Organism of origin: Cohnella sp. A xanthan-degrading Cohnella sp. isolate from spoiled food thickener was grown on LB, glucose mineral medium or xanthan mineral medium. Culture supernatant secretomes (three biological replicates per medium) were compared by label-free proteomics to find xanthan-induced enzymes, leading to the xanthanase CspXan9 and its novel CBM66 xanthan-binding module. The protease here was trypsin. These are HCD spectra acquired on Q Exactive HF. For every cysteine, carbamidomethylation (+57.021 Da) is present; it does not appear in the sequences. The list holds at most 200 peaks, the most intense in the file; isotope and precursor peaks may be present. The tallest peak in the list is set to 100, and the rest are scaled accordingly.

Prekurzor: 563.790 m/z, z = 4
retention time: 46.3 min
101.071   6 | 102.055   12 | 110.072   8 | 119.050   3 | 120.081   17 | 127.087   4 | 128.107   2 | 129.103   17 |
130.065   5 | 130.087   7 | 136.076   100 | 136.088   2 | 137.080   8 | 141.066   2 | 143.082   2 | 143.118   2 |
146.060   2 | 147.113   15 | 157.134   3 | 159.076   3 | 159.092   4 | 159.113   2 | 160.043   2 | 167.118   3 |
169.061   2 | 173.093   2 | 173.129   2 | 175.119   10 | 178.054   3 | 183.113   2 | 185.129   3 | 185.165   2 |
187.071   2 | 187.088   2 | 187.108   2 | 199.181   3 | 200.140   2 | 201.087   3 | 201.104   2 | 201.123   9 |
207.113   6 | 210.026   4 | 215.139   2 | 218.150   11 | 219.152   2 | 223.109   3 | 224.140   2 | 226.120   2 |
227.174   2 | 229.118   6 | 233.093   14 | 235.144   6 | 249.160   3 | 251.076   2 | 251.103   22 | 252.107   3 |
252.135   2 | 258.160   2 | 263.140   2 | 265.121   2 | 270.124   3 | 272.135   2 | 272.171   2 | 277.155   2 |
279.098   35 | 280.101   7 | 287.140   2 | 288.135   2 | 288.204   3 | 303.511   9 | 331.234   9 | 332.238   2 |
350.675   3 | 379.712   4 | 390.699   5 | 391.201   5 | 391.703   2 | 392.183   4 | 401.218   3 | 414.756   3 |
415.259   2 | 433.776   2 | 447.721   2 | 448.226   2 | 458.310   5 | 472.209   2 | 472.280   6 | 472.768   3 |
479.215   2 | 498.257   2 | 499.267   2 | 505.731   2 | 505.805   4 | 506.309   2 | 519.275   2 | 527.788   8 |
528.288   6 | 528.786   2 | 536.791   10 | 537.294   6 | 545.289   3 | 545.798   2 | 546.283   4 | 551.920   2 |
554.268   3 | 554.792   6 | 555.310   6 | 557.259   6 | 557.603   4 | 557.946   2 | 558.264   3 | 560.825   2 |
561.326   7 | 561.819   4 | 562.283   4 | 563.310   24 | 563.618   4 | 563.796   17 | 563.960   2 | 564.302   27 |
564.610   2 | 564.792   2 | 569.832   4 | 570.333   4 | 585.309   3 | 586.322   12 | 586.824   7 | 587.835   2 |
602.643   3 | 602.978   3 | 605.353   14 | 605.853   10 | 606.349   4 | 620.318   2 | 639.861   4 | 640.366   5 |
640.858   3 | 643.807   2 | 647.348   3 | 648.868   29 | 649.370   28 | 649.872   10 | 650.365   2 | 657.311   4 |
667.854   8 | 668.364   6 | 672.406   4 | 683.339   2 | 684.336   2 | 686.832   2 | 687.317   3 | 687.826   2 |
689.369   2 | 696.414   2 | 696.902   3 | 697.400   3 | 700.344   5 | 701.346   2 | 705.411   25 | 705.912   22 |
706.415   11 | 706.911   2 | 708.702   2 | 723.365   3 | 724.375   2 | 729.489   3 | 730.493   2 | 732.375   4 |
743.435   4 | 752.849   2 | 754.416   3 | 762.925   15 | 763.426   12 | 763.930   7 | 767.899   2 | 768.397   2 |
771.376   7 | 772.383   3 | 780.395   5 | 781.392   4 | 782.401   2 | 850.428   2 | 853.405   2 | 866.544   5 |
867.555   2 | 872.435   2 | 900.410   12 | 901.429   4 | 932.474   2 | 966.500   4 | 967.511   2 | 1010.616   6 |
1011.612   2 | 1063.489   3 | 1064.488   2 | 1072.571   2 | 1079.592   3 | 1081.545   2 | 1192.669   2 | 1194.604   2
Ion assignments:
y1+ +R: 175.119
y2+ +I: 288.204
y4+ +GL: 458.310
y7++ +NKQ: 414.756
y9+ +ED: 1072.571
y9++: 536.791
y10++ +V: 586.322
y11++ +Y: 667.854
y12++ +E: 732.375
y13++ +A: 767.899
y15+++ +RD: 602.643
y17+++ +FI: 689.369
b2+ +EG: 187.071
y9-H2O++: 527.788
y12-H2O++: 723.365
b2-H2O+: 169.061
b5-H2O+: 585.309
b6-H2O+: 700.344
b6-H2O++: 350.675
b7-H2O+: 771.376
b8-H2O+: 900.410
b9-H2O+: 1063.489
a1+: 102.055
a2+: 159.076
internal-EYV: 392.183
immonium Q: 101.071
immonium F: 120.081
immonium Y: 136.076
immonium Y M+1: 137.080
y7++ M+1: 415.259
y9-H2O++ M+1: 528.288
y9-H2O++ M+2: 528.786
y9++ M+1: 537.294
y10++ M+1: 586.824
y15+++ M+1: 602.978
b6-H2O+ M+1: 701.346
y13++ M+1: 768.397
b7-H2O+ M+1: 772.383
b9-H2O+ M+1: 1064.488
Leading candidate: EGFIRDAEYVEDNKQGLIR
Match confidence: 99%
Chemical formula: C98H154N28O33
Monoisotopic mass: 2251.1233 Da
Matched intensity: 27%
Backbone bonds with an ion: 11 of 18
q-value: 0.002
Precursor neutral mass: 2251.131 Da